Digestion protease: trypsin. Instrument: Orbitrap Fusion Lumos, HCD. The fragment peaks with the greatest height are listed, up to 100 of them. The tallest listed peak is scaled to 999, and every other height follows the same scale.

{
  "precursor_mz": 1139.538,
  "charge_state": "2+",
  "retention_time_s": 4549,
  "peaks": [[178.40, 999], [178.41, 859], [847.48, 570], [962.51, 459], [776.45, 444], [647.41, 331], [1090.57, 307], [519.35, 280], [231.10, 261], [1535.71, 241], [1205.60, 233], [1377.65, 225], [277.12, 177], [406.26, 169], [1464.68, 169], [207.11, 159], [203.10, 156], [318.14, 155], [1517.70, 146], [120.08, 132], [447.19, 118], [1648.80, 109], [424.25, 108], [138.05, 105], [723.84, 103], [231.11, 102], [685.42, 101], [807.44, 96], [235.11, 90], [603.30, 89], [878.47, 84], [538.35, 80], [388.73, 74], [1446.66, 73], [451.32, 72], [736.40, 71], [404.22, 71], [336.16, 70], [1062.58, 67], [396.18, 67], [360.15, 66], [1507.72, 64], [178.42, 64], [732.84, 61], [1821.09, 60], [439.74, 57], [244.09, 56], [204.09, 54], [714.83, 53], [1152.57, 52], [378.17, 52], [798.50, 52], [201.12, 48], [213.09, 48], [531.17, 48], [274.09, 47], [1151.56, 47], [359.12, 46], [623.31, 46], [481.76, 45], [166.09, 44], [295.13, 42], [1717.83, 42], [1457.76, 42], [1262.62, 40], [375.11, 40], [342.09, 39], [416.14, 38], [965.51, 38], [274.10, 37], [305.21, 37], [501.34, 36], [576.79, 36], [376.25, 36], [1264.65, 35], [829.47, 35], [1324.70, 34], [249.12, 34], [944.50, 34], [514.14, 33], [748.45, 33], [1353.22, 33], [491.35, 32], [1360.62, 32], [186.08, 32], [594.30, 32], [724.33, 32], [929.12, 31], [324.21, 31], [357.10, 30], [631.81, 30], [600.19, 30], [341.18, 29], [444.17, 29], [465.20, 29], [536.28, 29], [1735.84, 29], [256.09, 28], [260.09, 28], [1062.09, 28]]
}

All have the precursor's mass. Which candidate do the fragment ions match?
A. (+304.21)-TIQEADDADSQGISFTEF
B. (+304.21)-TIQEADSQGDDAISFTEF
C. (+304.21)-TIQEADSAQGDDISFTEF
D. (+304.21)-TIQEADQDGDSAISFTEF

D, i.e. (+304.21)-TIQEADQDGDSAISFTEF.

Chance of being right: 0.99
Assigned peaks: 120.08 F immonium, 166.09 y(1), 201.12 int IS, 203.10 int TE-CO, 207.11 int SF-CO, 213.09 int TE-H2O, 231.10 int TE, 231.11 int FT-H2O, 235.11 int SF, 244.09 int DQ, 249.12 int FT, 256.09 int DSA-H2O, 260.09 int GDS, 274.10 int DSA, 277.12 y(2)-H2O, 295.13 y(2), 305.21 intact tag, 318.14 int SFT-H2O, 336.16 int SFT, 359.12 int DQD, 375.11 int DGDS, 378.17 y(3)-H2O, 396.18 y(3), 406.26 b(1), 416.14 int DQDG, 444.17 int QEAD, 465.20 int SFTE, 491.35 a(2), 501.34 b(2)-H2O, 519.35 b(2), 647.41 b(3), 748.45 a(4), 776.45 b(4), 829.47 b(5)-H2O, 847.48 b(5), 944.50 b(6)-H2O, 962.51 b(6), 1090.57 b(7), 1205.60 b(8), 1262.62 b(9), 1360.62 b(10)-NH3, 1377.65 b(10), 1446.66 b(11)-H2O, 1464.68 b(11), 1507.72 a(12), 1517.70 b(12)-H2O, 1535.71 b(12), 1648.80 b(13), 1717.83 b(14)-H2O, 1735.84 b(14)